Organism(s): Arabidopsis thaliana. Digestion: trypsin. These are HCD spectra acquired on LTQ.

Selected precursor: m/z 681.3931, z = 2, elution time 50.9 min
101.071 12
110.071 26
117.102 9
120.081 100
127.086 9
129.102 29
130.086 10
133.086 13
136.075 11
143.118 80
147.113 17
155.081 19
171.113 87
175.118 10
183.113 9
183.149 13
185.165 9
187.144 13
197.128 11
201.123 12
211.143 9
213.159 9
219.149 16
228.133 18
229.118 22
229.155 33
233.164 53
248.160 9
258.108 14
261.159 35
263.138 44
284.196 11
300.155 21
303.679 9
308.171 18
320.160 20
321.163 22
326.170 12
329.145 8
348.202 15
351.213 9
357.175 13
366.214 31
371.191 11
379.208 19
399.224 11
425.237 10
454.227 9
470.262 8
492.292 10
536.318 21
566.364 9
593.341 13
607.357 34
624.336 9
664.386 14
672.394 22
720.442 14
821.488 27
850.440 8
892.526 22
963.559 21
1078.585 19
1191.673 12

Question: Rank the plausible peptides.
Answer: AVLDAATIAGLHPL
Reliability: 99%

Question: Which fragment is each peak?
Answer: 229.16 [y2], 366.21 [y3], 536.32 [y5], 607.36 [y6], 720.44 [y7], 821.49 [y8], 892.53 [y9], 963.56 [y10], 1078.59 [y11], 1191.67 [y12], 171.11 [b2], 284.20 [b3], 399.22 [b4], 470.26 [b5], 211.14 [y2-H2O], 348.20 [y3-H2O], 624.34 [b7-H2O], 143.12 [a2], 672.39 [parent-H2O++], 258.11 [int DAA], 300.16 [int LDA], 308.17 [int GLH], 371.19 [int LDAA], 379.21 [int AGLH], 110.07 [Imm-H]

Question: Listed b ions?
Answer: b2, b3, b4 and b5.

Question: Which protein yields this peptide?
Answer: Heat shock 70 kDa protein 14 (HSP70-14, Q9S7C0), residues 155 to 168 (shared; other genes: 8).

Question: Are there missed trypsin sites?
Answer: Zero.